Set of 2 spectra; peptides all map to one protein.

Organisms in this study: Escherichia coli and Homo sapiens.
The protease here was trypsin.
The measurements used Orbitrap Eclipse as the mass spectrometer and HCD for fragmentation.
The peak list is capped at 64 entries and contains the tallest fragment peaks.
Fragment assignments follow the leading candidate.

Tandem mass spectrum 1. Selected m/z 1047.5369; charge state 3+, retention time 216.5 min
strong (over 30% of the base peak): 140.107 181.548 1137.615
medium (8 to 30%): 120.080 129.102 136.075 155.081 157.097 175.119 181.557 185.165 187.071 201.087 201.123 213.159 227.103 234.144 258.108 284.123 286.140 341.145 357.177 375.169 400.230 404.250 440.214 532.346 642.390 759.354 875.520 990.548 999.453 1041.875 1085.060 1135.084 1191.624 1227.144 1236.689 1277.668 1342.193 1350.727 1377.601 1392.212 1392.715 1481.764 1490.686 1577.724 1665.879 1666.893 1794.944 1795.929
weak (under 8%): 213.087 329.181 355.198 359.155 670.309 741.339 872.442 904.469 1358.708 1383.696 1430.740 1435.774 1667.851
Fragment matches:
| m/z | ion |
|---|---|
| 120.08 | immonium F |
| 129.10 | a2 |
| 157.10 | b2 |
| 185.17 | internal-LV-CO |
| 187.07 | internal-GE |
| 201.09 | internal-EA |
| 201.12 | internal-LS |
| 213.16 | internal-LV |
| 234.14 | y2 |
| 258.11 | internal-GEA |
| 286.14 | b3 |
| 329.18 | a4 |
| 357.18 | b4 |
| 359.16 | internal-GEAT |
| 375.17 | internal-LTC[Carbamidomethyl] |
| 404.25 | y4 |
| 440.21 | b5-H2O |
| 532.35 | y5 |
| 670.31 | b7-H2O |
| 741.34 | b8-H2O |
| 759.35 | b8 |
| 872.44 | b9 |
| 875.52 | y8 |
| 990.55 | y9 |
| 1135.08 | y19++ |
| 1137.62 | y10 |
| 1191.62 | y20++ |
| 1227.14 | y21++ |
| 1236.69 | y11 |
| 1277.67 | y22++ |
| 1342.19 | y23++ |
| 1350.73 | y12 |
| 1383.70 | y24-H2O++ |
| 1392.72 | y24++ |
| 1481.76 | y13 |
| 1666.89 | y14 |
| 1795.93 | y15 |
Peptide call: VGEATETALTC[Carbamidomethyl]LVEK[Carbamidomethyl]MNVFDTELKGLSK
Match probability: 85%
Close rivals: another sequence or form, probability 15%

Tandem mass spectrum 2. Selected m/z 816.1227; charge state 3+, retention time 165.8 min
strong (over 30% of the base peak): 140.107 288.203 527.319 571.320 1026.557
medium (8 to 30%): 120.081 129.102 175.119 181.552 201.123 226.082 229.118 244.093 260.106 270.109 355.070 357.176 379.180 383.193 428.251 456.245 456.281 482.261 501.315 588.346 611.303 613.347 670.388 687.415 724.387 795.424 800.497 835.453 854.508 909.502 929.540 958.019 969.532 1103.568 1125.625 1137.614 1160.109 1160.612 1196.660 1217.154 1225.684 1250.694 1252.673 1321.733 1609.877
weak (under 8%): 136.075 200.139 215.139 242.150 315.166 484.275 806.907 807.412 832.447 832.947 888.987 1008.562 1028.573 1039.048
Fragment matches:
| m/z | ion |
|---|---|
| 175.12 | y1 |
| 200.14 | b2 |
| 201.12 | internal-DI-CO |
| 229.12 | internal-DI |
| 270.11 | internal-PGD |
| 288.20 | y2 |
| 315.17 | b3 |
| 357.18 | internal-GDK[Propionyl] |
| 383.19 | internal-PGDI |
| 428.25 | b4 |
| 456.25 | internal-VGDK[Propionyl] |
| 456.28 | internal-KDIV |
| 482.26 | internal-PGDIV |
| 527.32 | b5 |
| 571.32 | y5 |
| 611.30 | internal-PGDIVE |
| 670.39 | y6 |
| 854.51 | y7 |
| 888.99 | b17++ |
| 909.50 | b9 |
| 969.53 | y8 |
| 1008.56 | b10 |
| 1026.56 | y9 |
| 1125.63 | y10 |
| 1137.61 | b11 |
| 1196.66 | y11 |
| 1250.69 | b12 |
| 1321.73 | b13 |
Peptide call: AKDIVPGDIVEIAVGDK[Propionyl]VPADIR
Match probability: 90%

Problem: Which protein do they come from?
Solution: Sarcoplasmic/endoplasmic reticulum calcium ATPase 2 (ATP2A2, P16615, Homo sapiens).

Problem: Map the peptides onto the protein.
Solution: AKDIVPGDIVEIAVGDKVPADIR (142-164), VGEATETALTCLVEKMNVFDTELKGLSK (437-464).

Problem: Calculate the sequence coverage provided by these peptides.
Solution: 51 out of 1042 residues (5%).